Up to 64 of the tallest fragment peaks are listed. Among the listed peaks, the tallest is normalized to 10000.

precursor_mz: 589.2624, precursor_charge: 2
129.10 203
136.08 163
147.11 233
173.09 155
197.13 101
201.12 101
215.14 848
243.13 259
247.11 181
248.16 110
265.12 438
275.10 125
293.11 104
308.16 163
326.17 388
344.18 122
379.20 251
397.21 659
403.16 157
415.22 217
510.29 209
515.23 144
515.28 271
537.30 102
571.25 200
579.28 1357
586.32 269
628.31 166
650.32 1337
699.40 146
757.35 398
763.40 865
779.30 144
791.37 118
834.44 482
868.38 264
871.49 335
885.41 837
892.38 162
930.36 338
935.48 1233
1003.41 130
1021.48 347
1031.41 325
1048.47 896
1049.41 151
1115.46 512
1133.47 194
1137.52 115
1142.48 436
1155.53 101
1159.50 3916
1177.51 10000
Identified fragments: no assignments
Top hit: none found
Neutral mass: 1176.510 Da

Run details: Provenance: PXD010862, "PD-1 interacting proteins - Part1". The sample derives from Mus musculus. The study identifies proteins interacting with the coinhibitory receptor PD-1 in primary mouse CD4+ effector T cells by affinity purification of endogenously Twin-Strep-tagged PD-1 followed by mass spectrometry. Cells from PD-1-OST knock-in mice and from wild-type control mice were left unstimulated or treated with pervanadate for 2, 5 or 15 min, in three independent biological replicates. Short-term expanded CD4+ T cells were lysed in n-dodecyl-β-maltoside buffer. Affinity purification was on Strep-Tactin beads with D-biotin elution, then tryptic digestion. Analysis was on an Orbitrap Fusion Lumos using DDA HCD for the spectral library and SWATH-MS for quantification. Experimental condition: material: CD4+ effector T cells; extract: Strep-Tactin affinity purification of PD-1 complexes. Digest: trypsin. The mass spectrometer was Orbitrap Fusion Lumos. Multiply charged fragments may be listed at their singly charged m/z, since the data were charge-deconvoluted.